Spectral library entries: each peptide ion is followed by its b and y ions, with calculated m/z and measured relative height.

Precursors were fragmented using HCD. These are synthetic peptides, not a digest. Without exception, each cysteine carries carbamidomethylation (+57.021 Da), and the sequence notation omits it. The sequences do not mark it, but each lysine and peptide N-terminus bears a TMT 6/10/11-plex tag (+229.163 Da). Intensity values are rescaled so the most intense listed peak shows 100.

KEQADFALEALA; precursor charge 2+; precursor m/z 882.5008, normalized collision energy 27
203.1390 2 y2
516.3028 4 y5
589.3345 5 b6(2+)
624.8531 21 b7(2+)
681.3951 24 b8(2+)
745.9164 69 b9(2+)
781.4349 100 b10(2+)
837.9770 28 b11(2+)
1030.5934 2 b5
1248.6989 2 b7
1361.7830 1 b8

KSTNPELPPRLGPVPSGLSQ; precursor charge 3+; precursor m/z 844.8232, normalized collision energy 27
147.0764 19 y1
234.1084 33 y2
445.2790 24 b4(2+)
558.3267 52 b6(2+)
588.2988 38 y6
614.8687 100 b7(2+)
652.8697 29 y13(2+)
663.3951 5 b8(2+)
875.0248 5 b12(2+)
889.5507 10 b4
973.0854 62 b14(2+)
1065.1278 5 b16(2+)
1093.6385 10 b17(2+)
1150.1805 29 b18(2+)
1193.6965 14 b19(2+)
1228.7301 10 b7
1304.7321 29 y13

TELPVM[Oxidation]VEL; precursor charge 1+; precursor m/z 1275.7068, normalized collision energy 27
331.2179 5 b1
460.2605 27 b2
507.2483 2 y4
573.3445 100 b3
670.3973 6 b4
703.3695 27 y6
769.4657 34 b5
816.4536 8 y7
916.5011 20 b6
945.4962 2 y8
1015.5695 27 b7
1144.6122 25 b8

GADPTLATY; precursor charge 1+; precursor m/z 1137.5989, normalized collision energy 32
287.1917 3 b1
358.2288 6 b2
473.2557 100 b3
570.3085 2 b4
665.3505 1 y6
671.3562 13 b5
784.4402 13 b6
855.4774 12 b7
956.5250 3 b8

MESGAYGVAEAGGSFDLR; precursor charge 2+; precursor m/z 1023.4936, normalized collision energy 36
175.1190 19 y1
288.2030 100 y2
361.2107 14 b1
403.2299 2 y3
490.2533 19 b2
577.2853 11 b3
634.3068 16 b4
637.3304 2 y5
694.3519 3 y6
705.3439 29 b5
751.3734 6 y7
822.4105 21 y8
868.4072 18 b6
925.4287 35 b7
951.4531 6 y9
1022.4902 13 y10
1024.4971 27 b8
1095.5342 15 b9
1121.5586 4 y11
1178.5801 15 y12
1224.5768 15 b10
1295.6139 6 b11
1341.6433 11 y13
1352.6354 3 b12
1409.6569 2 b13
1412.6804 5 y14
1469.7019 9 y15
1556.7340 15 y16
1685.7766 10 y17
1758.7842 8 b16

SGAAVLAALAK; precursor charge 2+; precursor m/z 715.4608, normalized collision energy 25
317.2022 26 b1
374.2237 12 b2
376.2757 100 y1
445.2608 33 b3
447.3128 74 y2
516.2979 47 b4
560.3969 52 y3
615.3663 76 b5
631.4340 62 y4
702.4711 68 y5
728.4504 73 b6
799.4875 44 b7
815.5552 60 y6
870.5247 34 b8
914.6236 23 y7
983.6087 30 b9
985.6607 19 y8
1054.6458 23 b10
1113.7194 11 y10

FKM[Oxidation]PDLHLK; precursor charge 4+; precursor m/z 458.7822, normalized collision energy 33
313.7130 68 y3(2+)
367.7519 10 b2(2+)
370.2550 66 y4(2+)
376.2757 68 y1
441.2696 16 b3(2+)
448.5897 6 b7(3+)
476.2949 2 y6(2+)
489.3598 100 y2
547.3094 68 b5(2+)
603.8515 19 b6(2+)
626.4187 6 y3
672.3809 2 b7(2+)

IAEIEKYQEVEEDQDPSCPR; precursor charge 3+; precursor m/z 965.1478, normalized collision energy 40
175.1190 4 y1
272.1717 8 y2
343.2543 14 b1
414.2914 9 b2
432.2024 1 y3
519.2344 2 y4
543.3340 19 b3
571.8629 6 b6(2+)
616.2872 100 y5
653.3946 3 b7(2+)
656.4180 7 b4
717.4238 5 b8(2+)
781.9451 7 b9(2+)
785.4606 8 b5
831.4794 4 b10(2+)
859.3727 8 y7
896.0007 2 b11(2+)
974.3996 2 y8
1018.0354 2 b13(2+)
1103.4423 1 y9
1139.5781 2 b15(2+)
1142.7185 1 b6
1232.4849 2 y10
1331.5532 2 y11

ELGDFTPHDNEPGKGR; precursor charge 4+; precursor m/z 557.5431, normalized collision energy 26
372.2399 53 y5(2+)
413.5528 10 y9(3+)
445.9037 97 y10(3+)
479.5863 7 y11(3+)
493.7827 11 y7(2+)
528.6091 36 y12(3+)
551.2961 23 y8(2+)
563.7902 4 b8(2+)
619.8256 23 y9(2+)
621.3036 6 b9(2+)
644.3453 56 b4
668.3520 100 y10(2+)
718.8758 4 y11(2+)
742.8464 30 b11(2+)
791.4137 26 b5
792.4100 10 y12(2+)
892.4614 27 b6

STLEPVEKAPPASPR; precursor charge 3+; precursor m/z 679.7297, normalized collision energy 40
175.1190 24 y1
264.1505 1 y5(2+)
272.1717 19 y2
312.6768 2 y6(2+)
317.2022 22 b1
359.2037 7 y3
418.2499 34 b2
430.2408 3 y4
526.8243 19 y8(2+)
527.2936 16 y5
531.3340 38 b3
591.3456 8 y9(2+)
624.3464 74 y6
640.8798 3 y10(2+)
660.3766 100 b4
671.9028 42 b8(2+)
689.4062 45 y11(2+)
695.3835 27 y7
707.4213 43 b9(2+)
753.9275 7 y12(2+)
755.9477 7 b10(2+)
757.4293 8 b5
810.4695 4 y13(2+)
839.9926 4 b12(2+)
856.4977 11 b6
860.9934 6 y14(2+)
883.5087 8 b13(2+)
932.0350 7 b14(2+)
985.5403 15 b7
1052.6414 9 y8
1181.6840 9 y9
1280.7524 3 y10
1342.7982 2 b8
1377.8052 24 y11
1413.8353 2 b9
1506.8478 4 y12
1619.9318 2 y13

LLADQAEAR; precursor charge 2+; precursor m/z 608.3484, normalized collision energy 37
175.1190 54 y1
246.1561 100 y2
343.2543 57 b1
375.1987 3 y3
446.2358 7 y4
456.3383 37 b2
527.3754 28 b3
574.2944 100 y5
642.4024 94 b4
689.3213 13 y6
760.3584 26 y7
770.4610 39 b5
841.4981 33 b6
873.4424 47 y8
970.5406 38 b7

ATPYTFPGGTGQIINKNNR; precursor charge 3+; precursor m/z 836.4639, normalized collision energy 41
175.1190 16 y1
289.1619 5 y2
301.2073 80 b1
380.7350 3 y4(2+)
402.2550 100 b2
403.2048 9 y3
437.7564 3 y5(2+)
494.2985 5 y6(2+)
550.8405 3 y7(2+)
614.8698 4 y8(2+)
643.3806 5 y9(2+)
662.3711 42 b4
750.9258 6 y12(2+)
760.4627 7 y4
763.4188 45 b5
799.4522 33 y13(2+)
872.9865 7 y14(2+)
874.5056 14 y5
910.4872 23 b6
923.5103 4 y15(2+)
987.5897 14 y6
1100.6737 6 y7
1285.7538 7 y9
1443.8230 8 y11
1500.8444 6 y12
1597.8972 18 y13

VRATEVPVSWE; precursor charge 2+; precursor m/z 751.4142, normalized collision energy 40
148.0604 11 y1
329.2386 5 b1
334.1397 22 y2
393.7372 82 b5(2+)
421.1718 4 y3
443.2714 49 b6(2+)
485.3397 8 b2
491.7978 100 b7(2+)
541.3320 34 b8(2+)
556.3768 6 b3
584.8480 12 b9(2+)
617.2930 6 y5
657.4245 8 b4
677.8876 4 b10(2+)
786.4671 97 b5
885.5355 45 b6
982.5883 6 b7
1081.6567 13 b8
1168.6887 8 b9